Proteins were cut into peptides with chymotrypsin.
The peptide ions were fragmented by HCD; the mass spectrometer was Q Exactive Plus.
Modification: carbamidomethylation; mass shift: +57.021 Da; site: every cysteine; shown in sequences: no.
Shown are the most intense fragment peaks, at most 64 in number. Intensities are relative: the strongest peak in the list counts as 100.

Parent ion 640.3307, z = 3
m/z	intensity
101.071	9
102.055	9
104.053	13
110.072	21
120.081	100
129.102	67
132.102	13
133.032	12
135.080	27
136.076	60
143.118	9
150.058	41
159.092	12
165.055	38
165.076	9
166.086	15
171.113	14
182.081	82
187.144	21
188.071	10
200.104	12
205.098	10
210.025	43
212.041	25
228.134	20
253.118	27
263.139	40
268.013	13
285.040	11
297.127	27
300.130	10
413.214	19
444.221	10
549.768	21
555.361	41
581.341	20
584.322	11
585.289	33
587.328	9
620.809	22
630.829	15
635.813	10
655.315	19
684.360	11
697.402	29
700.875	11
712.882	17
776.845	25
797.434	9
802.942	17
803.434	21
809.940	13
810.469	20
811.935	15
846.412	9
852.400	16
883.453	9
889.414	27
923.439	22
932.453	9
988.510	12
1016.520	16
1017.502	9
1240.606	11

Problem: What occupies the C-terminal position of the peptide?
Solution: M, that is, methionine.

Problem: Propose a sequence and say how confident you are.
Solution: {"INNAIKNDLASRNPTFM": "almost certain, 99%"}

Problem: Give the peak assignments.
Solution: 104.053 immonium M, 120.081 immonium F, 150.058 y1, 228.134 b2, 297.127 y2, 300.130 NNA internal, 413.214 b4, 712.882 b13^2, 811.935 b15^2, 852.400 y7, 883.453 b8, 923.439 y8

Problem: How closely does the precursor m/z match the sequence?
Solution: Calculated m/z: 640.3316; error: -1.5 ppm.

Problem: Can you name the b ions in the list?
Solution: b2, b4, b8, b13 and b15.